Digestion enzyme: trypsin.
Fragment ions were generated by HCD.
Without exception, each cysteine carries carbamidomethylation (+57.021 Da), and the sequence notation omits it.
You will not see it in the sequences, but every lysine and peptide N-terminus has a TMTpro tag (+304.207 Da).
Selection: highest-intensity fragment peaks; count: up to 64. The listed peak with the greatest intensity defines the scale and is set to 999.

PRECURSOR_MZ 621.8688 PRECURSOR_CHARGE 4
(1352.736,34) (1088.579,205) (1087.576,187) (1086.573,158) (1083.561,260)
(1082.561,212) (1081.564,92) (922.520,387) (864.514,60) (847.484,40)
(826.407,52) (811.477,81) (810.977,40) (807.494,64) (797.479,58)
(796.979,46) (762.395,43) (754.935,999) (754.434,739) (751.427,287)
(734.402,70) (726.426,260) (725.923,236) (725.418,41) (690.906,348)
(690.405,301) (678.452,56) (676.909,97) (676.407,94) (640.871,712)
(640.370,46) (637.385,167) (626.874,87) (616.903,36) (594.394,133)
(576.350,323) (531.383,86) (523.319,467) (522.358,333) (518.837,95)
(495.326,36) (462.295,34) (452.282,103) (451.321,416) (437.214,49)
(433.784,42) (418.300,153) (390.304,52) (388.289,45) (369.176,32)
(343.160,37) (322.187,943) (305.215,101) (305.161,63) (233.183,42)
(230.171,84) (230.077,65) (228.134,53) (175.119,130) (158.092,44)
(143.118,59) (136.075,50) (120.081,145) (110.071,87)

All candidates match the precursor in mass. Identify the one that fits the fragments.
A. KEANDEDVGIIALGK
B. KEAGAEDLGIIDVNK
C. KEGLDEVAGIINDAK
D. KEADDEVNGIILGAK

KEGLDEVAGIINDAK, labeled C. Matched b and y ions: 2 for A, 2 for B, 14 for C and 3 for D.

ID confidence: confident, 99%
Fragment matches:
754.935	b9++ 13C
754.434	b9++
640.871	b6++
451.321	y1
690.906	b7++ 13C
522.358	y2
576.350	b5++
690.405	b7++
751.427	y4
726.426	b8++ 13C
725.923	b8++
637.385	y3
305.215	whole tag
518.837	b4++
734.402	y4-NH3
864.514	y5
228.134	int VAG
433.784	b2++
847.484	y5-NH3
810.977	b10++
343.160	int IND
462.295	b3++
Probably mixed in: ILFEDFR, charge 2, m/z 622.35; its peaks: y1 175.119, y2 322.187, y3 437.214, b2 531.383, b3 678.452, b4 807.494, y6 826.407, b5 922.520